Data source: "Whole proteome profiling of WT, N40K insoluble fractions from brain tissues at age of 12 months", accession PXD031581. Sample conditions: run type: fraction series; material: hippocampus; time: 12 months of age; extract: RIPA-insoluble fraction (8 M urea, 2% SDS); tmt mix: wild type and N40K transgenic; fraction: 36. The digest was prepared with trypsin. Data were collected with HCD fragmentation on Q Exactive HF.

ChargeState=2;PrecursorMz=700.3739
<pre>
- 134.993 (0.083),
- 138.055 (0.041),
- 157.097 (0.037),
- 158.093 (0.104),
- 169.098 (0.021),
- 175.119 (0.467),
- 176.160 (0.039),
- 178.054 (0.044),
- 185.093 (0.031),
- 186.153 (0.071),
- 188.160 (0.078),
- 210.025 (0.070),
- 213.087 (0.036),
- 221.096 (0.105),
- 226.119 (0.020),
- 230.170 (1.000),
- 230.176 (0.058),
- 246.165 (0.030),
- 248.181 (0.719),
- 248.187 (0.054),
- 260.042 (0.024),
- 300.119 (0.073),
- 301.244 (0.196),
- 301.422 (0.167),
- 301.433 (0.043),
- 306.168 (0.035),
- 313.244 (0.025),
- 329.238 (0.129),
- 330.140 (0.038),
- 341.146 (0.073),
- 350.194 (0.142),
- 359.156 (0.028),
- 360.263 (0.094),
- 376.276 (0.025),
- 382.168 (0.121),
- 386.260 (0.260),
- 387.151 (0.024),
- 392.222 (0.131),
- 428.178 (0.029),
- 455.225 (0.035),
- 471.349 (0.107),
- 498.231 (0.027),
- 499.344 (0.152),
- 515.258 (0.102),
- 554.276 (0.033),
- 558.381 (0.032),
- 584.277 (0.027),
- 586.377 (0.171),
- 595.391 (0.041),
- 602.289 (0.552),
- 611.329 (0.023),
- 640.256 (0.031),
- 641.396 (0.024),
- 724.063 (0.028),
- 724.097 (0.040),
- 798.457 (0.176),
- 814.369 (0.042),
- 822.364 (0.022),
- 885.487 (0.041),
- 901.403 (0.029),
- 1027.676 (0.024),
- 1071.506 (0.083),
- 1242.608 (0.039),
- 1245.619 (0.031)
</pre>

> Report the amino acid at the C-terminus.
Residue: arginine (R).

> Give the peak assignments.
175.119: y1; 515.258: y5; 602.289: y6; 814.369: y8; 901.403: y9; 1071.506: y11; 329.238: b1; 386.260: b2; 499.344: b3; 586.377: b4; 798.457: b6; 885.487: b7; 158.093: y1-NH3; 330.140: y3-NH3; 498.231: y5-NH3; 584.277: y6-H2O; 301.244: a1; 471.349: a3; 558.381: a4; 157.097: SP-CO internal; 169.098: PA internal; 185.093: SP internal; 213.087: PD internal; 226.119: PAG internal; 300.119: SPD internal; 341.146: PAGD internal; 387.151: SPDS internal; 230.170: tag ion

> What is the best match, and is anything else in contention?
(+229.16)-VGLSPDSPAGDR
Estimated confidence: secure, 99%

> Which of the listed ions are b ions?
b1, b2, b3, b4, b6 and b7.